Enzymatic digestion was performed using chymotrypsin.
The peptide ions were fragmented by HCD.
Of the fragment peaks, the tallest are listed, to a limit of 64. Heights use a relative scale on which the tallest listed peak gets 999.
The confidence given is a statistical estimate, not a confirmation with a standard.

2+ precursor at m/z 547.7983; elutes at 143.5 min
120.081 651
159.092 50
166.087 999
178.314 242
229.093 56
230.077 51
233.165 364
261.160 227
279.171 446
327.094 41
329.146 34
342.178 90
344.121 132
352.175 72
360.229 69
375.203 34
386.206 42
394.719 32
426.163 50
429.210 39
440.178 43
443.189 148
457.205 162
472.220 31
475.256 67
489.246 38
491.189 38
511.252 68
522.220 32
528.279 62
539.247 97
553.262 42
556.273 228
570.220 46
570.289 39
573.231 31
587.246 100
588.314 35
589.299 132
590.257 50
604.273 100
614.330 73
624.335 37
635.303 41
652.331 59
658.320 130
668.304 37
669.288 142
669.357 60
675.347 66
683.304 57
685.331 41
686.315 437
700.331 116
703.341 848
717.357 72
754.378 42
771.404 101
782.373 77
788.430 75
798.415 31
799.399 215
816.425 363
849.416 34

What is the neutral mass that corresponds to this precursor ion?
Result 1093.582 Da; calc: (m/z − 1.00728) × 2.

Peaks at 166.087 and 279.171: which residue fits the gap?
The observed gap, 113.084, agrees with the residue mass of leucine or isoleucine (L/I), 113.084.

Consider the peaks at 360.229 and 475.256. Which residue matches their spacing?
The spacing of 115.027 matches aspartate (D), whose residue mass is 115.027.

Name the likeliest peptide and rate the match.
1. FIVDNNILF - 0.99

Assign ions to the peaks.
166.087 y(1)+ | 703.341 b(6)+ | 120.081 immonium F | 279.171 y(2)+ | 686.315 b(6)-NH3+ | 233.165 a(2)+ | 816.425 b(7)+ | 261.160 b(2)+ | 799.399 b(7)-NH3+ | 457.205 internal DNNI | 443.189 internal VDNN | 589.299 b(5)+ | 344.121 internal DNN | 342.178 internal NNI | 788.430 a(7)+ | 717.357 y(6)-H2O+ | 360.229 b(3)+ | 475.256 b(4)+ | 675.347 a(6)+ | 229.093 internal NN | 230.077 internal DN | 685.331 b(6)-H2O+ | 329.146 internal VDN | 798.415 b(7)-H2O+